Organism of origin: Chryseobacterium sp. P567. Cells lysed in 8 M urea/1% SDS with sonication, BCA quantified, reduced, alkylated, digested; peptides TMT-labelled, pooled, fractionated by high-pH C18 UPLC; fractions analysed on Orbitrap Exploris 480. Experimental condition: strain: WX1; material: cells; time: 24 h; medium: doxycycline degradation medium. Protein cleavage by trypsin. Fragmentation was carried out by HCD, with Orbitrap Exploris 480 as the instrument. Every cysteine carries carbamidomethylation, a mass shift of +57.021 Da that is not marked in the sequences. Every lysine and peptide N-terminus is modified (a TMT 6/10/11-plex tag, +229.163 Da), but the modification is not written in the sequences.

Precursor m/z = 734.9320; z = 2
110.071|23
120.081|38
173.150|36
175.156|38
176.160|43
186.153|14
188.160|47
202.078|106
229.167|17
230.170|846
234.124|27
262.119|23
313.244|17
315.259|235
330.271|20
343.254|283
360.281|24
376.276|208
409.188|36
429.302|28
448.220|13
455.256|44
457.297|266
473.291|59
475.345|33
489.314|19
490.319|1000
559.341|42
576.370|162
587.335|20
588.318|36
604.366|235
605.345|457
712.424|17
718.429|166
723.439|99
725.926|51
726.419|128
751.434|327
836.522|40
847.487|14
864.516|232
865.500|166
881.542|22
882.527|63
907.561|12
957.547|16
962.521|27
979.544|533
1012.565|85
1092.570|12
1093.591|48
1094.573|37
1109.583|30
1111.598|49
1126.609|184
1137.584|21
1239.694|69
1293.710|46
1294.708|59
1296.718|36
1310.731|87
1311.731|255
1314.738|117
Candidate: INFFLN[Deamidated]NK (confident, 99%)
Elemental formula: C64[13C]8H111N13[15N]2O17 | Monoisotopic mass: 1467.8491 Da | Bond coverage: 7 of 7 | Residues whose order the peaks leave open: none
Fragment annotation:
m/z 376.276: y1
m/z 490.319: y2
m/z 605.345: y3
m/z 718.429: y4
m/z 865.500: y5
m/z 1012.565: y6
m/z 1126.609: y7
m/z 343.254: b1
m/z 457.297: b2
m/z 604.366: b3
m/z 751.434: b4
m/z 864.516: b5
m/z 979.544: b6
m/z 1093.591: b7
m/z 473.291: y2-NH3
m/z 588.318: y3-NH3
m/z 1109.583: y7-NH3
m/z 587.335: b3-NH3
m/z 847.487: b5-NH3
m/z 962.521: b6-NH3
m/z 315.259: a1
m/z 429.302: a2
m/z 576.370: a3
m/z 723.439: a4
m/z 836.522: a5
m/z 725.926: p-H2O++
m/z 726.419: p-NH3++
m/z 234.124: NF-CO internal
m/z 262.119: NF internal
m/z 409.188: NFF internal
m/z 120.081: imm. F
m/z 230.170: whole tag